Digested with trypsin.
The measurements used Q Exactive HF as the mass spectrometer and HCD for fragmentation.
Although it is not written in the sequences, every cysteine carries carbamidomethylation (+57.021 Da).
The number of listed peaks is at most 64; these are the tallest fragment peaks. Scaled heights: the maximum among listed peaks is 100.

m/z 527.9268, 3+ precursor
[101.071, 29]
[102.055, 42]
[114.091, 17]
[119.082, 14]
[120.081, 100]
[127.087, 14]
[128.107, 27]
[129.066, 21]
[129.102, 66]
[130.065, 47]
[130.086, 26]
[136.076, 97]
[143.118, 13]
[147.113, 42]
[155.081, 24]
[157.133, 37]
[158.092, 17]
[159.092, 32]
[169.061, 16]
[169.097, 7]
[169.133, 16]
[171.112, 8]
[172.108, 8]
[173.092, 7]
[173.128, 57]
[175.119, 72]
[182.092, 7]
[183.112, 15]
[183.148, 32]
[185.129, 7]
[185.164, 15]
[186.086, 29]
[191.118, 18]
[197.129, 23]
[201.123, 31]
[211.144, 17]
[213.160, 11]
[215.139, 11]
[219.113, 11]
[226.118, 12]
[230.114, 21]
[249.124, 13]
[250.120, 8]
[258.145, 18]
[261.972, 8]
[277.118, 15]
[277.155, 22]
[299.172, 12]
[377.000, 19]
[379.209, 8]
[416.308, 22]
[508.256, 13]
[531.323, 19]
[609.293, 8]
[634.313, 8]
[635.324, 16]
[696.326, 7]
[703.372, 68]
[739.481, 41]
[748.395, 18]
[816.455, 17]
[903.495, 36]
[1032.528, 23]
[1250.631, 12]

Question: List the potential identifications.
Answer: AINYQPGAASTEFGR (0.99)

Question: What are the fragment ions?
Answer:
| m/z | ion |
|---|---|
| 101.07 | Imm-Q |
| 102.06 | Imm-E |
| 120.08 | Imm-F |
| 136.08 | Imm-Y |
| 157.13 | a2 |
| 158.09 | y1-NH3 |
| 175.12 | y1 |
| 185.13 | b2 |
| 226.12 | internal-PGA |
| 230.11 | internal-AAS |
| 299.17 | b3 |
| 379.21 | y3 |
| 508.26 | y4 |
| 609.29 | y5 |
| 696.33 | y6 |

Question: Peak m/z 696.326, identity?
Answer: The ion y6 accounts for m/z 696.326: the last 6 residues (STEFGR), charge 1+.

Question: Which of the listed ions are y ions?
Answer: y1, y3, y4, y5 and y6.